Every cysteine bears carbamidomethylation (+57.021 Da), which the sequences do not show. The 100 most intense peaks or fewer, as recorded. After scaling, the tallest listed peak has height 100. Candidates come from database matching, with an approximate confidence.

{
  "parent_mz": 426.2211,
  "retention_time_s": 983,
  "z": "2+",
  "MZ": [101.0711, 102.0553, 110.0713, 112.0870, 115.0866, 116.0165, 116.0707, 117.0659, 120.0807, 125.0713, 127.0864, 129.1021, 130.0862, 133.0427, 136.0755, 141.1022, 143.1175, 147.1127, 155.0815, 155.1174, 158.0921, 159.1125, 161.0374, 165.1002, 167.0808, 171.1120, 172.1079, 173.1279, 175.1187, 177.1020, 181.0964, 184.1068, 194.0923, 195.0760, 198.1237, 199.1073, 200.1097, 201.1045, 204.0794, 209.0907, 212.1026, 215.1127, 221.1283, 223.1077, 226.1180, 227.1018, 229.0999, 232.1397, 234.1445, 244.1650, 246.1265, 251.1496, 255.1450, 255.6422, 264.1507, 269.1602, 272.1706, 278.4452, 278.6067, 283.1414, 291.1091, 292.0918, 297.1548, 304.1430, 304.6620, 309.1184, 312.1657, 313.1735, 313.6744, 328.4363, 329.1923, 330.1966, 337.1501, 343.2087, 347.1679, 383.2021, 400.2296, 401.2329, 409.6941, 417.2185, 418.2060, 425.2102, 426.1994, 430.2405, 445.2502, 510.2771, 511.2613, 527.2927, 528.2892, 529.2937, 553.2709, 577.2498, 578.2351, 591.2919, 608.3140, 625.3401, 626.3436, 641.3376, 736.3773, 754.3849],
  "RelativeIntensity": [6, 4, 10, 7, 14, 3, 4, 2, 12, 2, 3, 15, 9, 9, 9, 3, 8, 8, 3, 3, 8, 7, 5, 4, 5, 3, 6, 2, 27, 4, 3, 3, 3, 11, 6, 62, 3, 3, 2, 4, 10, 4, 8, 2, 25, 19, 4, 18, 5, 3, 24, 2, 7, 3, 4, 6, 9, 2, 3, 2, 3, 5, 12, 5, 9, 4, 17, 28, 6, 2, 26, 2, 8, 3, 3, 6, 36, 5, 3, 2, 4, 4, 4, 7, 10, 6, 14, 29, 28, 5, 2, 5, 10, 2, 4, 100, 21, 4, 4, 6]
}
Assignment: PEPQAPGR, probability 0.99
Calculated monoisotopic mass: 850.4297 Da | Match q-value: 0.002 | Neutral mass: 850.428 Da | Peptide ends: one end was not made by the enzyme
Assignments:
  175.1187 y1
  232.1397 y2
  329.1923 y3
  400.2296 y4
  528.2892 y5
  625.3401 y6
  313.1735 y6(2+)
  754.3849 y7
  227.1018 b2
  158.0921 y1-NH3
  215.1127 y2-NH3
  312.1657 y3-NH3
  383.2021 y4-NH3
  511.2613 y5-NH3
  608.3140 y6-NH3
  304.6620 y6-NH3(2+)
  736.3773 y7-H2O
  209.0907 b2-H2O
  199.1073 a2
  417.2185 prec-H2O(2+)
  127.0864 internal PG-CO
  155.0815 internal PG
  198.1237 internal PQ-CO
  226.1180 internal PQ
  297.1548 internal PQA
  426.1994 internal EPQA
  101.0711 imm. Q
  102.0553 imm. E
  112.0870 imm. R-NH3
  200.1097 a2 13C
  313.6744 y6(2+) 13C
  330.1966 y3 13C
  401.2329 y4 13C
  529.2937 y5 13C
  626.3436 y6 13C

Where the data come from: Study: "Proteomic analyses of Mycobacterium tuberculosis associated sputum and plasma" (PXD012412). Species in the dataset: Mycobacterium tuberculosis and Homo sapiens. Proteomic survey of sputum and blood plasma from people with active tuberculosis, latent tuberculosis and healthy individuals, aiming to find biomarkers that distinguish infection outcomes. Conditions of this sample: material: blood plasma; extract: FASP tryptic digest. Proteins were cut into peptides with trypsin. Spectra from Q Exactive, fragmentation method HCD.